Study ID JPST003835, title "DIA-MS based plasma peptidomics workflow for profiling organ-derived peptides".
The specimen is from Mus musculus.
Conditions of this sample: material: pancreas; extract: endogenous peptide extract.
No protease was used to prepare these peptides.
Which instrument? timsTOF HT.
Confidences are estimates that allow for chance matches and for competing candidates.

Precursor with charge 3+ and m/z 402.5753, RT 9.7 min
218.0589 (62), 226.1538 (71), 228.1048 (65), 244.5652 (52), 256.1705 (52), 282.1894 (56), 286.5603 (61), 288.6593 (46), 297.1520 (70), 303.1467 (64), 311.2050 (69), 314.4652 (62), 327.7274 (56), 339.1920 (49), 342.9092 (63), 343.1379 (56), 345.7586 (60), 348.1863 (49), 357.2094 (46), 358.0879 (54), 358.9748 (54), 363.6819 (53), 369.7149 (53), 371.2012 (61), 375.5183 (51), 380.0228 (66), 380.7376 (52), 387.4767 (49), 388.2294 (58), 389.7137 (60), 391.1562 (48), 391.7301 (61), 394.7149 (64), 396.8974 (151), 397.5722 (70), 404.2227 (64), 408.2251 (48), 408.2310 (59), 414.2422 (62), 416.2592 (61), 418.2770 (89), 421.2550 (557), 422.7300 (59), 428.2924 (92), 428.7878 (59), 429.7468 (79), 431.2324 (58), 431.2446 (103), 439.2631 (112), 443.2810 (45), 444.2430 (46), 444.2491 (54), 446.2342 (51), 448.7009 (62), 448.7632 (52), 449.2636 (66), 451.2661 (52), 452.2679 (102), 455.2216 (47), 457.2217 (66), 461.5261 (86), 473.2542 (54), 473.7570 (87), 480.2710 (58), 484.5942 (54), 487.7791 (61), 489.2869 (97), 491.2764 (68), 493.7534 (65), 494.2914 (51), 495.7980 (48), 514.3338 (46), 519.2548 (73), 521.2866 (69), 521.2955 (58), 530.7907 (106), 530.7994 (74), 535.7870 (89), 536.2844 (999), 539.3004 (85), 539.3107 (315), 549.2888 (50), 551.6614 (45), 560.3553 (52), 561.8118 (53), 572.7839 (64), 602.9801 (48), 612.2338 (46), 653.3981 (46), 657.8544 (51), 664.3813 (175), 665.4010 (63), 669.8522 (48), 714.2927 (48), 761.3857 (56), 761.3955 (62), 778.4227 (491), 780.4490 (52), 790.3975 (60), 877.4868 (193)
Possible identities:
  KTVVNKDVFR, probability 0.90
Modified residues: none
Protein match: Large ribosomal subunit protein eL27 (Rpl27, P61358)
Location: 93-102
Measured neutral mass: 1204.704 Da
Order not fixed by the main ion series: T2-V3, V8-R10
Annotation:
ion	m/z
y3	421.2550
y4	536.2844
y5	664.3813
y6	778.4227
y6++	389.7137
y7	877.4868
y9++	539.3107
b4	428.2924
y3-NH3	404.2227
y4-NH3	519.2548
y6-NH3	761.3955
y8-NH3++	480.2710
y9-NH3++	530.7907
b3-H2O	311.2050
b6-NH3	653.3981
precursor-NH3+++	396.8974